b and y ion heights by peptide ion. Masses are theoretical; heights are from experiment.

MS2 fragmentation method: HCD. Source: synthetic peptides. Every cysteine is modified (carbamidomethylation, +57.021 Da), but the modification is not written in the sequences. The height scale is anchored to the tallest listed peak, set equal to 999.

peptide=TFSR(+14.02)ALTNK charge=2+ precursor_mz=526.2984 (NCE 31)
147.113	729	y1
249.123	270	b2
261.156	619	y2
289.158	40	b5^2
336.155	10	b3
345.700	40	b6^2
362.203	360	y3
396.224	40	b7^2
402.240	90	y7^2
453.246	20	b8^2
475.287	20	y4
475.775	230	y8^2
506.272	120	b4
546.325	70	y5
577.309	160	b5
690.393	869	b6
716.441	50	y6
791.441	969	b7
803.473	500	y7
905.484	999	b8
950.542	60	y8

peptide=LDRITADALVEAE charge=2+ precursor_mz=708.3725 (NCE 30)
148.060	330	y1
219.098	390	y2
229.118	170	b2
348.140	90	y3
428.730	140	b8^2
447.209	50	y4
485.272	230	b9^2
534.806	120	b10^2
599.327	80	b11^2
670.388	50	b6
785.415	200	b7
856.452	480	b8
969.536	999	b9
1068.605	470	b10
1197.647	300	b11
1268.684	40	b12

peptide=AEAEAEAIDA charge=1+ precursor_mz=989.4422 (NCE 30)
201.087	739	b2
272.124	999	b3
401.167	759	b4
472.204	500	b5
601.246	420	b6
672.284	569	b7

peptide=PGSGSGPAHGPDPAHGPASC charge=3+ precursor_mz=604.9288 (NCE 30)
155.081	360	b2
179.048	829	y1
242.114	90	b3
266.081	300	y2
299.135	50	b4
374.672	140	b9^2
403.183	130	b10^2
434.170	80	y4
491.192	210	y5
504.714	80	y10^2
509.223	220	b12^2
533.225	50	y11^2
593.268	140	b14^2
601.754	70	y12^2
611.278	110	b8
628.251	90	y6
661.797	50	b15^2
685.799	40	y14^2
690.308	80	b16^2
714.310	90	y15^2
748.337	70	b9
757.826	150	y16^2
774.353	150	b18^2
786.336	160	y17^2
796.341	340	y8
829.852	370	y18^2
858.363	999	y19^2
1008.420	120	y10
1017.438	50	b12
1065.442	170	y11

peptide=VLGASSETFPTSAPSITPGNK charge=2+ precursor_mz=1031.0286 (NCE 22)
341.218	20	b4
415.230	410	y4
516.278	300	y5
644.325	90	b7
745.373	100	b8
813.446	370	y8
884.484	90	y9
892.441	320	b9
924.952	50	y19^2
971.516	50	y10
981.494	20	y20^2
1072.563	40	y11
1169.616	999	y12
1177.573	30	b12
1248.611	130	b13
1316.684	260	y13
1417.732	160	y14
1545.780	90	b16
1546.775	80	y15
1633.807	60	y16
1646.827	140	b17
1720.839	50	y17

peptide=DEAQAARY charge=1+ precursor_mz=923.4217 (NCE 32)
245.077	210	b2
316.114	190	b3
338.182	120	y2
444.173	210	b4
515.210	270	b5
586.247	100	b6
679.352	679	y6
742.348	190	b7
808.395	999	y7

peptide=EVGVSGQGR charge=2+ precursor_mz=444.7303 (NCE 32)
175.119	180	y1
229.118	30	b2
232.140	40	y2
286.140	70	b3
360.199	30	y3
417.220	200	y4
504.252	999	y5
603.321	90	y6
660.342	619	y7
759.411	20	y8

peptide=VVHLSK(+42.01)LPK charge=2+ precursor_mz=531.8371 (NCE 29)
147.113	20	y1
199.144	40	b2
244.166	150	y2
336.203	180	b3
357.250	20	y3
432.769	999	y7^2
449.287	40	b4
482.303	120	y8^2
527.355	20	y4
614.387	170	y5
706.425	40	b6
727.471	220	y6
819.509	70	b7
864.530	160	y7

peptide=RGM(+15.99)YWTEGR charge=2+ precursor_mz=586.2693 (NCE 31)
175.119	182	y1
232.140	999	y2
811.373	91	y6
940.398	363	b7

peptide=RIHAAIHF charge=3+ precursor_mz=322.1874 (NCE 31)
166.086	500	y1
204.129	679	b3^2
239.648	729	b4^2
270.192	879	b2
275.166	609	b5^2
303.145	929	y2
407.251	689	b3
416.229	70	y3
478.288	160	b4
487.266	120	y4
549.326	999	b5
558.303	110	y5
662.410	380	b6

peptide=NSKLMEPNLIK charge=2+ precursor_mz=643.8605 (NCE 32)
147.113	350	y1
202.082	160	b2
260.197	220	y2
330.177	170	b3
373.281	80	y3
443.261	370	b4
457.724	130	b8^2
514.266	70	b9^2
543.323	440	y9^2
574.302	120	b5
584.377	699	y5
586.839	190	y10^2
703.344	200	b6
713.419	230	y6
800.397	50	b7
844.460	919	y7
914.440	230	b8
957.544	999	y8
1027.524	210	b9
1085.639	150	y9
1140.608	60	b10